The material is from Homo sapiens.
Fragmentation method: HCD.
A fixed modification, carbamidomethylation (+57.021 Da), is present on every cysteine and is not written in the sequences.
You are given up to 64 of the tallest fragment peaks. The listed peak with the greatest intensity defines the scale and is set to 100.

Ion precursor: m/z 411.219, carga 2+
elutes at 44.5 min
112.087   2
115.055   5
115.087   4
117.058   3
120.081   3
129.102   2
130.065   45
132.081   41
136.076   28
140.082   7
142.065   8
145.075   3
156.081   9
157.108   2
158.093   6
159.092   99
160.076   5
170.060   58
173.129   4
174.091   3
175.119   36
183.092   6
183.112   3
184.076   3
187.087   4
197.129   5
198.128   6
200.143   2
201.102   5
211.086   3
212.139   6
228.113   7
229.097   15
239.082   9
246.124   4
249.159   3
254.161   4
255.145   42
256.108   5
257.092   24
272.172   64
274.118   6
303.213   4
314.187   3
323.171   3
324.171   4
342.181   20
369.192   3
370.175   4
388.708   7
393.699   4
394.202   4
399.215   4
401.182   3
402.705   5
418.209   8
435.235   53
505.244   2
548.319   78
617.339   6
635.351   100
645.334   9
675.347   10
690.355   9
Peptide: WSLYPR
Conf.: very high
PTMs: none
Share of listed intensity explained: 58%
Backbone bonds with an ion: 5 of 5
Protein: Guanine nucleotide-binding protein subunit beta-like protein 1 (GNB1L, Q9BYB4)
Location: 321-326
Protein's organism: Homo sapiens
Order not shown by the fragments: none
What each peak is:
112.087  immonium R-NH3
136.076  immonium Y
157.108  y1-H2O
158.093  y1-NH3
159.092  immonium W
175.119  y1
246.124  a2
254.161  y2-H2O
255.145  y2-NH3
256.108  b2-H2O
272.172  y2
274.118  b2
369.192  b3-H2O
402.705  prec-NH3++
418.209  y3-NH3
435.235  y3
548.319  y4
617.339  y5-H2O
635.351  y5